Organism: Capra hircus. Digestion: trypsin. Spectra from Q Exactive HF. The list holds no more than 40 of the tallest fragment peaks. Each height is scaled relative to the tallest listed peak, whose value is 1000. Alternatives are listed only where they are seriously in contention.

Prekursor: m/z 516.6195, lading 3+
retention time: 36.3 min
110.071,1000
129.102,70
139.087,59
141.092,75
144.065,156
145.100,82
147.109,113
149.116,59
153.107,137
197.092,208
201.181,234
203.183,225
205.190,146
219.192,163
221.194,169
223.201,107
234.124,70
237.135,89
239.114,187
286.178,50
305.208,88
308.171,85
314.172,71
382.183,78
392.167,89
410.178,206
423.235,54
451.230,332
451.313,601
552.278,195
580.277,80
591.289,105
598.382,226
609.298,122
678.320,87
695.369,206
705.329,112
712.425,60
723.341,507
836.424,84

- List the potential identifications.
  [+42.0106]-TAVHTGNINFK[+304.2054]
Posterior probability: 99%

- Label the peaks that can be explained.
  110.07 = immonium H; 144.07 = b1; 197.09 = b2-18; 237.14 = internal VH; 239.11 = internal HT; 286.18 = a3; 308.17 = internal AVH; 314.17 = b3; 410.18 = internal HTGN; 423.24 = a4; 451.23 = b4; 451.31 = y1; 552.28 = b5; 591.29 = b6-18; 598.38 = y2; 609.30 = b6; 705.33 = b7-18; 712.43 = y3; 723.34 = b7; 836.42 = b8

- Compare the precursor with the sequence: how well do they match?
  From the calculated m/z, 516.6210, an error of -2.8 ppm follows.

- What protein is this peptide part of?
  Catenin alpha-1 (CTNNA1, A0A452DRV7), residues 114 to 124 (other genes whose proteins hold it: 6).

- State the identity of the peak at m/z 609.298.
  The peak at m/z 609.298 comes from b6, that is, the first 6 residues (TAVHTG), charge 1+.

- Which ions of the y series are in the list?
  y1, y2 and y3.